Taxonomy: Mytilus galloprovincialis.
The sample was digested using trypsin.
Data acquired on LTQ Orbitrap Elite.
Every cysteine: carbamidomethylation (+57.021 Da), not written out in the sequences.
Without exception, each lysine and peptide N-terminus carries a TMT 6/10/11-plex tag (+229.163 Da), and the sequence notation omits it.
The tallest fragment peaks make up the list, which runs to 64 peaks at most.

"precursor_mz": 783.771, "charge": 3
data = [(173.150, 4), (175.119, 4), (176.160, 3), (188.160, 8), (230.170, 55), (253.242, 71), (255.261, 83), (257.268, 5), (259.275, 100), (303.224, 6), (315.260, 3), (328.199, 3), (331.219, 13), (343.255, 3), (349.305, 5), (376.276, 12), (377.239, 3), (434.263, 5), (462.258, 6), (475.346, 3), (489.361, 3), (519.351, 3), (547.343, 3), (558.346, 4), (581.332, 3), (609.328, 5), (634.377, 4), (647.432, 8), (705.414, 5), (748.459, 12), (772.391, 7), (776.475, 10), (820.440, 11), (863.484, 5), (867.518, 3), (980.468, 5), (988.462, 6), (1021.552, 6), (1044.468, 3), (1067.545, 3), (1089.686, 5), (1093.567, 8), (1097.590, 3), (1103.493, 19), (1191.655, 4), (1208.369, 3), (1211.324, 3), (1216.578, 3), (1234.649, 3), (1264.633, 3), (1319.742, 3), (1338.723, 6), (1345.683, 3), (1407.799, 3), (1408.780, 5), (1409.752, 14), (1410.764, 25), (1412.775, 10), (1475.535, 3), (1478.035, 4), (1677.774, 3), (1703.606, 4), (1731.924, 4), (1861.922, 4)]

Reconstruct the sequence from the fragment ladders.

Given a precursor m/z of 783.771 and a charge of 3+, the neutral mass equals 2348.291 Da.

y ladder from the C-terminus, baseline water + proton = 19.018:
y1 376.276: +357.258 = K(+229.16)
y2 489.361: +113.085 = L/I
y4 647.432: +158.071 = a mass that would fit A + S, or G + T
y5 776.475: +129.043 = E
Difference between MH+ and the last y ion: 1572.82 = a gap that this step does not resolve

b series, read from the N-terminus, starting from a proton (1.007):
b1 331.219: +330.212 = T with the terminal +229.16
b2 462.258: +131.039 = M
b3 609.328: +147.070 = F
b4 772.391: +163.063 = Y
b6 988.462: +216.071 = a mass that would fit D + T, or E + S
b7 1103.493: +115.031 = D
b8 1216.578: +113.085 = L/I

Joining the ladders at b 1216.578 and y 776.475: 357.25 = K(+229.16)

These steps get as far as TMFY<gap 216.071>DLKE<gap 158.071>LK, leaving the gaps open. L is written for L/I.

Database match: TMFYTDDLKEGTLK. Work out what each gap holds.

216.071: TD, 216.075 by calculation
158.071: GT, 158.069 by calculation
Whole peptide: calculated 2348.291 Da, measured 2348.291.

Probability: 0.99
Assignments: 230.170 -> cleaved tag, 1103.493 -> b7+, 331.219 -> b1+, 376.276 -> y1+, 776.475 -> y5+, 647.432 -> y4+, 772.391 -> b4+, 462.258 -> b2+, 988.462 -> b6+, 303.224 -> a1+, 434.263 -> a2+, 609.328 -> b3+, 489.361 -> y2+, 581.332 -> a3+, 1216.578 -> b8+